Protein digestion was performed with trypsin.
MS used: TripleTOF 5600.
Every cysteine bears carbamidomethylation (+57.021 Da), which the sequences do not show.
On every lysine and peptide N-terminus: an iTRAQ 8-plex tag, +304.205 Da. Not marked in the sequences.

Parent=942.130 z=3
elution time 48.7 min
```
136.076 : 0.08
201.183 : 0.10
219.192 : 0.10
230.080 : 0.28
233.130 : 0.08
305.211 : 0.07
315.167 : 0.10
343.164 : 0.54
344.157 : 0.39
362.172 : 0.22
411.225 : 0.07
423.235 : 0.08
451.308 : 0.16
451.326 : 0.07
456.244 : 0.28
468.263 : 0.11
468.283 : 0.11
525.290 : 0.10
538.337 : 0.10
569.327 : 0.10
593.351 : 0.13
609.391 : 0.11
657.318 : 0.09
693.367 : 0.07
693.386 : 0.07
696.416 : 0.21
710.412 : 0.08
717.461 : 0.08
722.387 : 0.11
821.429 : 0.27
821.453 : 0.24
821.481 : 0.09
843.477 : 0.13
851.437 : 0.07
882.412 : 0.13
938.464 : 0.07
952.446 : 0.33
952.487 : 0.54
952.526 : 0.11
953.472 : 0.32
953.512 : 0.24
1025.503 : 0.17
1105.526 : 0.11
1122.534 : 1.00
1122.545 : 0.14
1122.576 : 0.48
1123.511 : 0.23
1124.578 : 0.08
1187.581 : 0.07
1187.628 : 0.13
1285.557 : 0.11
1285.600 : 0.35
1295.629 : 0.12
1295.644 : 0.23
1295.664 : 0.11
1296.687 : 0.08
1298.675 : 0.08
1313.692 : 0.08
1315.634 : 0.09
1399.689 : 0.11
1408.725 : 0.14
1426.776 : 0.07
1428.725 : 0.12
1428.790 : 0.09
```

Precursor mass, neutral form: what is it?
2823.368 Da, from (m/z − 1.00728) × 3.

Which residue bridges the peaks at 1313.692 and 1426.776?
Measured gap 113.084 versus residue mass 113.084: a match to leucine or isoleucine (L/I).

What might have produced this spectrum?
YGPAQMPYTLLYPSSEEGLTFR 99%

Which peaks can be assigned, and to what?
423.24  y3
593.35  y5
722.39  y6
851.44  y7
938.46  y8
1025.50  y9
1122.55  y10
1285.60  y11
468.28  b1
525.29  b2
693.39  b4
821.45  b5
952.49  b6
1313.69  b9
1426.78  b10
1105.53  y10-NH3
1295.64  b9-H2O
1408.73  b10-H2O
344.16  internal PYT-H2O
362.17  internal PYT
136.08  Imm-Y
305.21  intact tag